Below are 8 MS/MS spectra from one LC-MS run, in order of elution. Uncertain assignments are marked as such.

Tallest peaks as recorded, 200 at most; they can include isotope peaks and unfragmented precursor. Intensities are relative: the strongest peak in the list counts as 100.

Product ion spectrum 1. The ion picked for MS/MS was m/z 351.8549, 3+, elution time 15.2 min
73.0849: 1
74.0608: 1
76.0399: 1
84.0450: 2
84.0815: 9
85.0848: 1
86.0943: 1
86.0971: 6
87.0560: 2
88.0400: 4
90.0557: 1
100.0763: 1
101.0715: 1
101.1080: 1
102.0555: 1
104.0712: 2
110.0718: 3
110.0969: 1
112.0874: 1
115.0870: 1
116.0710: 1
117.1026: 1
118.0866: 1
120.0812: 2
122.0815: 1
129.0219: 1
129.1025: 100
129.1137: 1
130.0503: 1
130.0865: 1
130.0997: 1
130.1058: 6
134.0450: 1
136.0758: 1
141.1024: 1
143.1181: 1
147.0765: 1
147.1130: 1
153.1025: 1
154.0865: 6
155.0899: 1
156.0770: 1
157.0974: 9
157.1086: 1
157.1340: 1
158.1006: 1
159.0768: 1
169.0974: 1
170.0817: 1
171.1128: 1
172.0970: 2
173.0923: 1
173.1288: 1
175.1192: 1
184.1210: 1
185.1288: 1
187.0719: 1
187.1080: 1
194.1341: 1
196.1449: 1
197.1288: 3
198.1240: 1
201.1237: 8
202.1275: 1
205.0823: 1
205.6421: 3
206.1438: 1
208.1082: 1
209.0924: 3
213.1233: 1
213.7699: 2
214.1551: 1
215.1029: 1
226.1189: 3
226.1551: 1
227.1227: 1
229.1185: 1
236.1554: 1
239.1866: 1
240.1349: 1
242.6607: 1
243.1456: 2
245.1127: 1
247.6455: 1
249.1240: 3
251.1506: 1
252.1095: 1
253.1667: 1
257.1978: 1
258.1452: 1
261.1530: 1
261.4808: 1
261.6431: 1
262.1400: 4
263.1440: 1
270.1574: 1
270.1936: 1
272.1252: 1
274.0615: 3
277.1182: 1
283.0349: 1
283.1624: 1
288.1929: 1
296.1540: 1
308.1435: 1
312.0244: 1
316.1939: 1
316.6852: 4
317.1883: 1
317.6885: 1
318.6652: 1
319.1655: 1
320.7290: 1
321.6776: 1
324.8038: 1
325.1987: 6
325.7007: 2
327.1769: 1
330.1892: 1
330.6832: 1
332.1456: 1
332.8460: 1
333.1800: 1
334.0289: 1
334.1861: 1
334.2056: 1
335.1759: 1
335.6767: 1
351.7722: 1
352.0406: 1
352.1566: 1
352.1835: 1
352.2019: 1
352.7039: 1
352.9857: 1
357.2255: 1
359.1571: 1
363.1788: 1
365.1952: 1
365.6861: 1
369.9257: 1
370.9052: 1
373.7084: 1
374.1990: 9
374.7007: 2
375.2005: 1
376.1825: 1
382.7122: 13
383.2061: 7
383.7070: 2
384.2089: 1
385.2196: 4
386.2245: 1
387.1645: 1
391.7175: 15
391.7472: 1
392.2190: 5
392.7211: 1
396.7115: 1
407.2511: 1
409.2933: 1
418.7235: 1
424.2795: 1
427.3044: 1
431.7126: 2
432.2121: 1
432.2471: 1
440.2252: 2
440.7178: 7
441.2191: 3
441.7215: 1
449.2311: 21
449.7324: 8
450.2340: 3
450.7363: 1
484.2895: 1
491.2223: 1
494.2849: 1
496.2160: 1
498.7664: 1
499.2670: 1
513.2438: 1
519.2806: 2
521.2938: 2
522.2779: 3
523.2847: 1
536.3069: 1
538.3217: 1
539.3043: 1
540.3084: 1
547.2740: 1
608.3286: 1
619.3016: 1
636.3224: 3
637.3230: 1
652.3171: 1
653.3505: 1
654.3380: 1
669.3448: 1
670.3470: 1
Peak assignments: {"84.0815": "immonium K-NH3", "85.0848": "immonium K-NH3 M+1", "86.0971": "immonium L/I", "87.0560": "immonium N", "88.0400": "immonium D", "101.1080": "immonium K", "110.0718": "immonium H", "112.0874": "immonium R-NH3", "129.1025": "a(2)", "129.1137": "immonium R", "134.0450": "y(1)", "157.0974": "b(2)", "158.1006": "b(2) M+1", "187.1080": "internal VD-CO", "201.1237": "internal DI-CO", "202.1275": "internal DI-CO M+1", "215.1029": "internal VD", "229.1185": "internal DI", "243.1456": "internal NK", "245.1127": "y(2)-NH3", "252.1095": "internal HN", "261.4808": "y(6)^3+", "262.1400": "y(2)", "263.1440": "y(2) M+1", "270.1936": "internal IR", "272.1252": "b(3)", "330.6832": "b(6)-H2O^2+", "332.8460": "y(8)^3+", "333.1800": "y(8)^3+ M+1", "335.1759": "y(5)^2+", "335.6767": "y(5)^2+ M+1", "359.1571": "y(3)-NH3", "376.1825": "y(3)", "382.7122": "y(6)-H2O^2+", "383.2061": "y(6)-NH3^2+", "383.7070": "y(6)-NH3^2+ M+1", "384.2089": "y(6)-NH3^2+ M+2", "385.2196": "internal DIR", "386.2245": "internal DIR M+1", "391.7175": "y(6)^2+", "392.2190": "y(6)^2+ M+1", "392.7211": "y(6)^2+ M+2", "396.7115": "b(7)^2+", "407.2511": "internal IRH", "440.2252": "y(7)-H2O^2+", "440.7178": "y(7)-NH3^2+", "441.2191": "y(7)-NH3^2+ M+1", "441.7215": "y(7)-NH3^2+ M+2", "449.2311": "y(7)^2+", "449.7324": "y(7)^2+ M+1", "450.2340": "y(7)^2+ M+2", "450.7363": "y(7)^2+ M+3", "484.2895": "internal VDIR", "496.2160": "y(4)-NH3", "498.7664": "y(8)^2+", "499.2670": "y(8)^2+ M+1", "513.2438": "y(4)", "521.2938": "internal IRHN", "522.2779": "internal DIRH", "523.2847": "internal DIRH M+1", "536.3069": "internal RHNK", "652.3171": "y(5)-NH3", "669.3448": "y(5)", "670.3470": "y(5) M+1"}
Putative peptide: GVDIRHNKD
Conf.: 0.95
Elemental formula: C43H72N16O15
Calculated mass: 1052.5363 Da
Precursor mass error: +6.2 ppm

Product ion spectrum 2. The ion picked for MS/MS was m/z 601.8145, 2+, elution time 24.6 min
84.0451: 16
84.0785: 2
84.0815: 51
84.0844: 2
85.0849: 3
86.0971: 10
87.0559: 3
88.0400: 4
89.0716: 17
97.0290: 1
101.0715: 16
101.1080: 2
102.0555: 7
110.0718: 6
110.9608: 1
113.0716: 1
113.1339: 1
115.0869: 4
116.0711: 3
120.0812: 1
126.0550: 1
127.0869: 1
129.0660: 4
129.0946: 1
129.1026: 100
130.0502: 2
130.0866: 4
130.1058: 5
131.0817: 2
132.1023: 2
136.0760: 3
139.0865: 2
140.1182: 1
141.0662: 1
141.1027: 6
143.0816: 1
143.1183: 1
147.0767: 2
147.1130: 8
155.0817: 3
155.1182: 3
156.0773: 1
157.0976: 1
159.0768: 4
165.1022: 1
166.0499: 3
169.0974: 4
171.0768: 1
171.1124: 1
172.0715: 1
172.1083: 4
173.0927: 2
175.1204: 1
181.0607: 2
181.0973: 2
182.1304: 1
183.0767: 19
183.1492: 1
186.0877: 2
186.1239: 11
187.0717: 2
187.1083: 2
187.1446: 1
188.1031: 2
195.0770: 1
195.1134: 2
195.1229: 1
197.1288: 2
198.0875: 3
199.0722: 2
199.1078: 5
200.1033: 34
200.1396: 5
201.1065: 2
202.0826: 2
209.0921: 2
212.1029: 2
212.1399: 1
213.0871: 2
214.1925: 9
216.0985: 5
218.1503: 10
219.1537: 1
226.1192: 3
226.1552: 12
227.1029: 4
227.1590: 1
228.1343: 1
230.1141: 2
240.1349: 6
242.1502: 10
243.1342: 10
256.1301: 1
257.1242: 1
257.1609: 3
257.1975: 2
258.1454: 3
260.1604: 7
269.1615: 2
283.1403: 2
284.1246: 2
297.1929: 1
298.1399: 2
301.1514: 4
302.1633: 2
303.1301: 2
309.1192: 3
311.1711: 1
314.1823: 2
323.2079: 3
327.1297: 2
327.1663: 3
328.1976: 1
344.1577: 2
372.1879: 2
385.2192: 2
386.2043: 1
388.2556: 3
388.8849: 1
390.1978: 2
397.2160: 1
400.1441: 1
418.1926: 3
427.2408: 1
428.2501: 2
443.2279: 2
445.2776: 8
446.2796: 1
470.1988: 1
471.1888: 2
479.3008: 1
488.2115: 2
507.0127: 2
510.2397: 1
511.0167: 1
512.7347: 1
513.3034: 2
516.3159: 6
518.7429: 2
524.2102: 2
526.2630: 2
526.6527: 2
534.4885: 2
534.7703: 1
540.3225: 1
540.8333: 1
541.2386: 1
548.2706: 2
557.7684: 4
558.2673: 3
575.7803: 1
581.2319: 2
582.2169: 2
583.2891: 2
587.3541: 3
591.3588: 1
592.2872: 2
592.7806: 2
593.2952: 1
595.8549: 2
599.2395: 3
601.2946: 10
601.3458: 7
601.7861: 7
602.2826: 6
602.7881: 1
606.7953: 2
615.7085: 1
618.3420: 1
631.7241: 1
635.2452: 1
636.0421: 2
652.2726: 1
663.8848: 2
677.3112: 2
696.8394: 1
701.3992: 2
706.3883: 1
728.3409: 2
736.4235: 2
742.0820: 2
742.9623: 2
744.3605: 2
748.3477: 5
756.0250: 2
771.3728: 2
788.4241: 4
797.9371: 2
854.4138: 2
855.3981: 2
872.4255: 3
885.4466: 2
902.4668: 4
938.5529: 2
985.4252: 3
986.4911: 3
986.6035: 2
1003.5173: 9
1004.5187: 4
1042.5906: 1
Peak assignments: {"84.0451": "immonium Q-NH3", "84.0815": "immonium K-NH3", "85.0849": "immonium K-NH3 M+1", "86.0971": "immonium L/I", "87.0559": "immonium N", "101.0715": "immonium Q", "101.1080": "immonium K", "132.1023": "y(1)", "172.1083": "a(2)", "183.0767": "b(2)-NH3", "200.1033": "b(2)", "201.1065": "b(2) M+1", "242.1502": "y(2)-H2O", "243.1342": "y(2)-NH3", "257.1242": "internal NAA", "257.1609": "internal AGK", "260.1604": "y(2)", "283.1403": "b(3)-H2O", "284.1246": "b(3)-NH3", "301.1514": "b(3)", "303.1301": "internal TNS", "314.1823": "internal GKQ", "328.1976": "internal AAGK", "344.1577": "internal QTN", "385.2192": "internal AGKQ", "386.2043": "y(8)-NH3^2+", "388.2556": "y(3)", "428.2501": "y(4)-NH3", "443.2279": "y(9)-NH3^2+", "445.2776": "y(4)", "446.2796": "y(4) M+1", "516.3159": "y(5)", "587.3541": "y(6)", "599.2395": "b(6)-NH3", "701.3992": "y(7)", "788.4241": "y(8)", "885.4466": "y(9)-NH3", "902.4668": "y(9)", "986.4911": "y(10)-NH3", "1003.5173": "y(10)", "1004.5187": "y(10) M+1"}
Putative peptide: AQTNSNAAGKQL
Conf.: 0.99
Elemental formula: C48H83N17O19
Calculated mass: 1201.6051 Da
Precursor mass error: +7.8 ppm

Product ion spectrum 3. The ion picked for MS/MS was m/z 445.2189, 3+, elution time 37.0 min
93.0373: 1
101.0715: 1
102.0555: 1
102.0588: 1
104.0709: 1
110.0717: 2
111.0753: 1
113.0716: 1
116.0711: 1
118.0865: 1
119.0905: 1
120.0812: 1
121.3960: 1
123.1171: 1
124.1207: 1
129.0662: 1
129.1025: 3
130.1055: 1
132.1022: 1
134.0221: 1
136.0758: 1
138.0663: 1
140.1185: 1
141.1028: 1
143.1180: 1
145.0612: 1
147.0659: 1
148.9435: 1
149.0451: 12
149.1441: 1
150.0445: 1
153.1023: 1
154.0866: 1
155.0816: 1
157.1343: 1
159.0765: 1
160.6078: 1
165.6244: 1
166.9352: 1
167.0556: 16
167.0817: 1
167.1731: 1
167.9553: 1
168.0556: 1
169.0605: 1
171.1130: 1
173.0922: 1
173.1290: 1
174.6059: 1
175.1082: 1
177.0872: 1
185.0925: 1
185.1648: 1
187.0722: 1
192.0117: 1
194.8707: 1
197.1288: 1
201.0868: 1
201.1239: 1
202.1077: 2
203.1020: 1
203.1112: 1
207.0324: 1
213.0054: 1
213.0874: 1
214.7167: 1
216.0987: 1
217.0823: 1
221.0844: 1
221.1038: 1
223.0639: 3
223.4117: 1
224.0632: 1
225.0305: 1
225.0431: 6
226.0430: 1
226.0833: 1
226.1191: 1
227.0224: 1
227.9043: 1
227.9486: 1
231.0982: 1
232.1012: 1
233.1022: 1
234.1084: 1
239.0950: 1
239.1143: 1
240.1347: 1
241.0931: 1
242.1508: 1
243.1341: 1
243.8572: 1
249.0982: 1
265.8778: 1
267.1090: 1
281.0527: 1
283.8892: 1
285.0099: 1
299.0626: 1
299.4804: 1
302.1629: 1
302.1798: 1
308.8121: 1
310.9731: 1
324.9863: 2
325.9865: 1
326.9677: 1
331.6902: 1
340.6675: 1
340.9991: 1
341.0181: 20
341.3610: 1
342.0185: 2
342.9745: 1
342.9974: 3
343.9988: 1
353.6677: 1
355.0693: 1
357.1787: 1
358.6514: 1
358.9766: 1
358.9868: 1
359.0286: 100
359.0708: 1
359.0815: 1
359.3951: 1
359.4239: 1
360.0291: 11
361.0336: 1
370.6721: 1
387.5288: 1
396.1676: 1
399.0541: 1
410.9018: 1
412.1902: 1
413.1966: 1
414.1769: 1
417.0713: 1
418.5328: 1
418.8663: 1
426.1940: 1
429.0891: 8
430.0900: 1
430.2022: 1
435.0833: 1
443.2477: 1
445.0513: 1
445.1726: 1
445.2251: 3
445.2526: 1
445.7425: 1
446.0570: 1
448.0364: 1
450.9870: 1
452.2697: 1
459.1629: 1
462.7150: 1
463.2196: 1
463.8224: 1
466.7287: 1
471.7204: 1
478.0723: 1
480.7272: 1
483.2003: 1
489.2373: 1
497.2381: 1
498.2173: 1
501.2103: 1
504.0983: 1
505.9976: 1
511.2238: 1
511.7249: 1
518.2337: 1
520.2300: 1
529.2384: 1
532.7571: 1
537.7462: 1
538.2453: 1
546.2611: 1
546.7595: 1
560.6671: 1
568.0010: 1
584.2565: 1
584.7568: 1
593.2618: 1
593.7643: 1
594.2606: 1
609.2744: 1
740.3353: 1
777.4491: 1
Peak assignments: {"101.0715": "immonium Q", "102.0555": "immonium E", "110.0717": "immonium H", "111.0753": "immonium H M+1", "120.0812": "immonium F", "132.1022": "y(1)", "239.1143": "a(2)", "242.1508": "y(2)-H2O", "243.1341": "y(2)-NH3", "249.0982": "b(2)-H2O", "267.1090": "b(2)", "357.1787": "y(3)-NH3", "370.6721": "b(6)-H2O^2+", "396.1676": "b(3)-H2O", "414.1769": "b(3)", "430.2022": "b(7)^2+", "471.7204": "b(8)-H2O^2+", "480.7272": "b(8)^2+", "483.2003": "b(4)-H2O", "501.2103": "b(4)", "529.2384": "b(9)-NH3^2+", "537.7462": "b(9)^2+", "538.2453": "b(9)^2+ M+1", "593.2618": "b(10)-NH3^2+", "593.7643": "b(10)-NH3^2+ M+1", "594.2606": "b(10)-NH3^2+ M+2", "740.3353": "b(6)-H2O"}
Putative peptide: HEFSKETTNQL
Conf.: 0.30

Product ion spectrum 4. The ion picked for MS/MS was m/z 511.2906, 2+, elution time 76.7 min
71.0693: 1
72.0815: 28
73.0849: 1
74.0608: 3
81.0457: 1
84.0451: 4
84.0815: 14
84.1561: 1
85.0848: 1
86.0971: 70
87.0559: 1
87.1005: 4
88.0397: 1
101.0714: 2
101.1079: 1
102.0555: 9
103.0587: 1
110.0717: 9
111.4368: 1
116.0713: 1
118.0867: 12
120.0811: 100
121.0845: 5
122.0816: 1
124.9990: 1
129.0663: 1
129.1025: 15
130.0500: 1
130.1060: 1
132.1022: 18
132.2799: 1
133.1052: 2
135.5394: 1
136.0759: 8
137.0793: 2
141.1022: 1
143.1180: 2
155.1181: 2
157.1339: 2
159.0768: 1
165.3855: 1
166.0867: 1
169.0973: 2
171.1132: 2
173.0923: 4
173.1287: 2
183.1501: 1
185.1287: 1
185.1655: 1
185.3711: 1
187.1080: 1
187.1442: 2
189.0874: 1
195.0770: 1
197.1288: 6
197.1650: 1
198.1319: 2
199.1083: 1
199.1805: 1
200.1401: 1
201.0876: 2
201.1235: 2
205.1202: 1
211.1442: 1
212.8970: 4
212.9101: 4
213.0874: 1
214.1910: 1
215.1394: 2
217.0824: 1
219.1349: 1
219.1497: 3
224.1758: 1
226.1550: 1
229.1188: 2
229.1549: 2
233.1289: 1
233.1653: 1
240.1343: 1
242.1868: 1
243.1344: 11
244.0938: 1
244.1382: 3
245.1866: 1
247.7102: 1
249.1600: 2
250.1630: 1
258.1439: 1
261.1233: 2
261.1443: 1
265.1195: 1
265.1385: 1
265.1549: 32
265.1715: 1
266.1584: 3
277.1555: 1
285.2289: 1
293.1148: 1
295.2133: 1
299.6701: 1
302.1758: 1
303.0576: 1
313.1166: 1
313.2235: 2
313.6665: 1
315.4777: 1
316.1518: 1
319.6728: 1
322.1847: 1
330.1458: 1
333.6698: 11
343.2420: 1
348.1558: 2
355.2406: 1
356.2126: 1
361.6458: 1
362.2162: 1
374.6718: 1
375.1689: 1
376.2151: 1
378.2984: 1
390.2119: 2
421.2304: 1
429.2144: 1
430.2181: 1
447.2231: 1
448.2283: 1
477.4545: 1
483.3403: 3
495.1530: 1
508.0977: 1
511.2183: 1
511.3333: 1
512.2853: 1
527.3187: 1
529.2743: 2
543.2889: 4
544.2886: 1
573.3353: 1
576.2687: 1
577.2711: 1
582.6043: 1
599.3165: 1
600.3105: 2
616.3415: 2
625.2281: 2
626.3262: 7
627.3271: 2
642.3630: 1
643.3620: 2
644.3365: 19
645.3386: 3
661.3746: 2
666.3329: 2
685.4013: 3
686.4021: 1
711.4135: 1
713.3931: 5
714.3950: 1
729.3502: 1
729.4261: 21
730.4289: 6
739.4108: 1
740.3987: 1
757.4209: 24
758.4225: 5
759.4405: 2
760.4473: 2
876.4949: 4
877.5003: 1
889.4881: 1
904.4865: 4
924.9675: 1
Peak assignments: nothing assigned
Putative peptide: unidentified

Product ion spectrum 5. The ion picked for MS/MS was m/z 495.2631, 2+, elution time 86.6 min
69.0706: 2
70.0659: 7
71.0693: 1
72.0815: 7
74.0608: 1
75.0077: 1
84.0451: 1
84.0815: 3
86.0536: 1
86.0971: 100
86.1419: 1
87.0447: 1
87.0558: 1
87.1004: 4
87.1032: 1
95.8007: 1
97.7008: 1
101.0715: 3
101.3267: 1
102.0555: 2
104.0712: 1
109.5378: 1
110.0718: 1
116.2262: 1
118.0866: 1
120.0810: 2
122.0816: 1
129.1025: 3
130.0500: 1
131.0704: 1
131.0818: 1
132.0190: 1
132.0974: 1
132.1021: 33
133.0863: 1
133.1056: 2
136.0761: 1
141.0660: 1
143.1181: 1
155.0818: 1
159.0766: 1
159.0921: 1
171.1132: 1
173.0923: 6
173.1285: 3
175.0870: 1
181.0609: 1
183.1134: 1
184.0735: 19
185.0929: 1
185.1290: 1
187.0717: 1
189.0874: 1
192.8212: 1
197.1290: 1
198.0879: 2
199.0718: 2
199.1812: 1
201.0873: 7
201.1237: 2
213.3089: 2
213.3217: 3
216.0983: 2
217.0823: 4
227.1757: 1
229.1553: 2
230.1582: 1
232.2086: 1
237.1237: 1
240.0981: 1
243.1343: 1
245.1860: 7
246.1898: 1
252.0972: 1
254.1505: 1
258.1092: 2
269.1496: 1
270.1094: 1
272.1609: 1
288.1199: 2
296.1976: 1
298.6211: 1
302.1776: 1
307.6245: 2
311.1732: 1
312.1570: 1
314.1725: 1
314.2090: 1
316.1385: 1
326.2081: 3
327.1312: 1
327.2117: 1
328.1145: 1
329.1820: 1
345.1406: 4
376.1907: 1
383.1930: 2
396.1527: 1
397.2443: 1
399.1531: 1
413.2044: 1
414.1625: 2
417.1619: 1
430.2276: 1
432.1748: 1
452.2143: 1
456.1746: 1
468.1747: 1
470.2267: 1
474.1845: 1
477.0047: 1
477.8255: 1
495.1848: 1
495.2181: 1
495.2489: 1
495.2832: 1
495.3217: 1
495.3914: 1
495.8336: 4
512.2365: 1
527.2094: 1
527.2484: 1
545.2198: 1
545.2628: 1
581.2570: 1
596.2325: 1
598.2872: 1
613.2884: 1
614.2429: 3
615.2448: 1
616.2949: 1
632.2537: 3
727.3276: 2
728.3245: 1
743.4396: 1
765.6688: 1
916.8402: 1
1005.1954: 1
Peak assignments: {"84.0451": "immonium E-H2O", "86.0971": "immonium L/I", "101.0715": "immonium Q", "102.0555": "immonium E", "132.1021": "y(1)", "133.1056": "y(1) M+1", "173.0923": "a(2)", "173.1285": "internal SL-CO", "183.1134": "internal SL-H2O", "189.0874": "internal ES-CO", "198.0879": "internal QS-H2O", "199.0718": "internal ES-H2O", "201.0873": "b(2)", "201.1237": "internal SL", "216.0983": "internal QS", "217.0823": "internal ES", "227.1757": "y(2)-H2O", "240.0981": "internal EQ-H2O", "245.1860": "y(2)", "246.1898": "y(2) M+1", "258.1092": "internal EQ", "270.1094": "b(3)-H2O", "288.1199": "b(3)", "296.1976": "internal SLI-H2O", "311.1732": "internal QSL-H2O", "314.2090": "internal SLI", "327.1312": "internal SEQ-H2O", "329.1820": "internal QSL", "345.1406": "internal SEQ", "399.1531": "b(4)-H2O", "417.1619": "b(4)", "432.1748": "internal SEQS", "474.1845": "internal ESEQ", "527.2094": "b(5)-H2O", "545.2198": "b(5)", "614.2429": "b(6)-H2O", "615.2448": "b(6)-H2O M+1", "632.2537": "b(6)", "727.3276": "b(7)-H2O", "728.3245": "b(7)-H2O M+1"}
Putative peptide: AESEQSLIL
Conf.: 0.90
Elemental formula: C42H72N10O17
Calculated mass: 988.5077 Da
Precursor mass error: +4.0 ppm

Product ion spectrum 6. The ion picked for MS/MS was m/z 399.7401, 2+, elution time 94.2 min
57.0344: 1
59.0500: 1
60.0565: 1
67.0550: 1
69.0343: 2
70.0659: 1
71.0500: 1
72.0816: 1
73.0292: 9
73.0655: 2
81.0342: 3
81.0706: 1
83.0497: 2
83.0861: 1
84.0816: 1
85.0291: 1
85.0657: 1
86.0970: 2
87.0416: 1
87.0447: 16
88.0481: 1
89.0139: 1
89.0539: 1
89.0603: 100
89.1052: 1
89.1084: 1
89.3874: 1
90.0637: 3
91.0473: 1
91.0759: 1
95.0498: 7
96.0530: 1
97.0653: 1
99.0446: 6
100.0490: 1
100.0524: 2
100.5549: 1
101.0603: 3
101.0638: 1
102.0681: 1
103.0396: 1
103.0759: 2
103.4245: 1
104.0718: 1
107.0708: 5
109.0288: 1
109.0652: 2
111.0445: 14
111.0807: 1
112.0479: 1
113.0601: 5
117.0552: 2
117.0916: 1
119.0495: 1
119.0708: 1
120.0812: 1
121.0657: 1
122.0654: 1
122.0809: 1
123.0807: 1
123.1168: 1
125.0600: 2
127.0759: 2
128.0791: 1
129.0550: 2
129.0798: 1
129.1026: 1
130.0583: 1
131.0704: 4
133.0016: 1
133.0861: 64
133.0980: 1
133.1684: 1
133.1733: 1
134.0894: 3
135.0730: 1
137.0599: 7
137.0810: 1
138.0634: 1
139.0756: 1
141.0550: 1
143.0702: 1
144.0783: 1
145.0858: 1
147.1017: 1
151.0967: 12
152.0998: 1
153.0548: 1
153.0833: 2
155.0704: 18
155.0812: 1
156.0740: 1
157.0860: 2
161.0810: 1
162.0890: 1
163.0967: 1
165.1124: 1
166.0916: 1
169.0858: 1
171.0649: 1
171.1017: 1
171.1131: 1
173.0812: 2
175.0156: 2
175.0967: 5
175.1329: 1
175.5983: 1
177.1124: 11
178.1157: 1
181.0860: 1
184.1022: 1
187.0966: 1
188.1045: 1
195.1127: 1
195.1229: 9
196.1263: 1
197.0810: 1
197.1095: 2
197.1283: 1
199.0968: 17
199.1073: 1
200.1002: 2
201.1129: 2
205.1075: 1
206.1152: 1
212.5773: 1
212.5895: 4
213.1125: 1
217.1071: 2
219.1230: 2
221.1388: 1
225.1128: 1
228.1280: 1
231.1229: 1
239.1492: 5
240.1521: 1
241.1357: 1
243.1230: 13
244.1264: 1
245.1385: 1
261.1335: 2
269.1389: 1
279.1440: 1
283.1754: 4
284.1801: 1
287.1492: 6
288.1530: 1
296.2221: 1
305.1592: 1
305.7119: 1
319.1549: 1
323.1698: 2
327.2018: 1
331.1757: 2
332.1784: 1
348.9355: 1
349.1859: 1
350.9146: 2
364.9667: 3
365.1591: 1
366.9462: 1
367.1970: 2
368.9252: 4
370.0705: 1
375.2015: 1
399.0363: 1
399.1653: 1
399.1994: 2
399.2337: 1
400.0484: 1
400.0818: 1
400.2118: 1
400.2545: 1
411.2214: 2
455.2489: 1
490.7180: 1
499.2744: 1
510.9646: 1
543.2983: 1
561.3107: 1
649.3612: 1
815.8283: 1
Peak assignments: nothing assigned
Putative peptide: no confident match

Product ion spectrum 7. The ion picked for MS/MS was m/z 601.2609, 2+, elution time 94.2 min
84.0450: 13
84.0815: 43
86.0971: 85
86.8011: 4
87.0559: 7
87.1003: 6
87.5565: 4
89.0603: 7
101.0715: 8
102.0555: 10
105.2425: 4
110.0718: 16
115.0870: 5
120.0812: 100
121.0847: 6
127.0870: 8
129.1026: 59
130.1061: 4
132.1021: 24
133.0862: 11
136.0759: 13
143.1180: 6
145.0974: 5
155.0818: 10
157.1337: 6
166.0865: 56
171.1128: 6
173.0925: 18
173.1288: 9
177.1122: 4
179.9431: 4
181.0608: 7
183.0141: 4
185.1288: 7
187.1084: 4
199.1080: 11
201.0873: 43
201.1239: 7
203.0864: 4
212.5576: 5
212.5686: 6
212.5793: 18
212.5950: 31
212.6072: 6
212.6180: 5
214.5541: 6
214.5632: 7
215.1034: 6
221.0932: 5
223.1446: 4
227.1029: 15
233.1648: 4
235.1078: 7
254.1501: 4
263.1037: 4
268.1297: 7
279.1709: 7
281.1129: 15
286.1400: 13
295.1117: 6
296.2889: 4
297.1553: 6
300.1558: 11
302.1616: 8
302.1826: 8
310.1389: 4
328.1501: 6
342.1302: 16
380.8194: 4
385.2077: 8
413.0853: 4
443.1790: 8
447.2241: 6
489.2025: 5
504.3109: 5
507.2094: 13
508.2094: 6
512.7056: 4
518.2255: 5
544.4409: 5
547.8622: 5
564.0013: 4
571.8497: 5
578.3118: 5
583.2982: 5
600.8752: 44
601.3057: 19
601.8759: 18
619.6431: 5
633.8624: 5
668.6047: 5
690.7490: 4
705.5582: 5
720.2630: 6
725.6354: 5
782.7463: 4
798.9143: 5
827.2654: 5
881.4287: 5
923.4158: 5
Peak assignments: {"84.0450": "immonium E-H2O", "102.0555": "immonium E", "120.0812": "immonium F", "121.0847": "immonium F M+1", "166.0865": "y(1)", "173.0925": "a(2)", "201.0873": "b(2)", "263.1037": "y(2)-H2O", "281.1129": "y(2)", "300.1558": "b(3)", "310.1389": "internal TPE-H2O", "328.1501": "internal TPE", "342.1302": "internal PED", "443.1790": "internal TPED", "447.2241": "b(4)", "489.2025": "y(4)-H2O", "507.2094": "y(4)", "508.2094": "y(4) M+1"}
Putative peptide: AEVFM(+15.99)TPEDF
Conf.: 0.95
Elemental formula: C54H76N10O19S
Calculated mass: 1200.5009 Da
Precursor mass error: +5.3 ppm

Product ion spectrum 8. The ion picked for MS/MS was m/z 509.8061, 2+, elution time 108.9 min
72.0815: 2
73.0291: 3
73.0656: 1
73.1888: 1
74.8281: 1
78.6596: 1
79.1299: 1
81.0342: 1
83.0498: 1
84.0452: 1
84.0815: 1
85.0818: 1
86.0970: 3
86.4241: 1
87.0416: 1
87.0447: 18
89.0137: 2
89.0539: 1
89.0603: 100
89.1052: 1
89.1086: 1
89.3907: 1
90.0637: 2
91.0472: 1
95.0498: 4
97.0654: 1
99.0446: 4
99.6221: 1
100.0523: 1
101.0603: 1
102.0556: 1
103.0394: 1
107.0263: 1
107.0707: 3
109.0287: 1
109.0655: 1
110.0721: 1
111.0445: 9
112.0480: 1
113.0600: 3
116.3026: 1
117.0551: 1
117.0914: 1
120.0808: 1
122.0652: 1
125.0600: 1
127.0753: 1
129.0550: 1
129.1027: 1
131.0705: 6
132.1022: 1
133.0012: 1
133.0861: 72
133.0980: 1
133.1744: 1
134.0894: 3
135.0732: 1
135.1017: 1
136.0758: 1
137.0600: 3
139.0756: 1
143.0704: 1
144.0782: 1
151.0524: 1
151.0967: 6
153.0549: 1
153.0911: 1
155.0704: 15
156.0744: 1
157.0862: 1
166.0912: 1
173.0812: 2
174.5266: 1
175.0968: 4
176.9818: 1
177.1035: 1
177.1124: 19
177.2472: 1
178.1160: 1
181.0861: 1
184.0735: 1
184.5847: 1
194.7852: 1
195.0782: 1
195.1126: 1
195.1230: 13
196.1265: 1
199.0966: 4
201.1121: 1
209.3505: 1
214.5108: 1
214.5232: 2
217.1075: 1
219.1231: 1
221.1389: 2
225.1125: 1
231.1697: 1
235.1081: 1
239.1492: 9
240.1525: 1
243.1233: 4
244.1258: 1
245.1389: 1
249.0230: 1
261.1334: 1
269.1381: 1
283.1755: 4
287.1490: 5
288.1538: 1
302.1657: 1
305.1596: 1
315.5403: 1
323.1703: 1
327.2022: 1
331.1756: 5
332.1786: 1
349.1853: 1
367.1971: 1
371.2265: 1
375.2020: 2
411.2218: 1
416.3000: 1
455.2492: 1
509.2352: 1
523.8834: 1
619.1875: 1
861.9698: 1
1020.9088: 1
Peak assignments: nothing assigned
Putative peptide: no peptide assigned

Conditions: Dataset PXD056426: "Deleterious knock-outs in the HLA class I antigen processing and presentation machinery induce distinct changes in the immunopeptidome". The origin of the sample is Homo sapiens. Experimental condition: strain: HAP1; material: cultured cells; extract: HLA class I immunopeptides (W6/32 immunoprecipitation). Sample preparation did not include digestion with a protease. Spectra were recorded on Q Exactive HF using HCD fragmentation.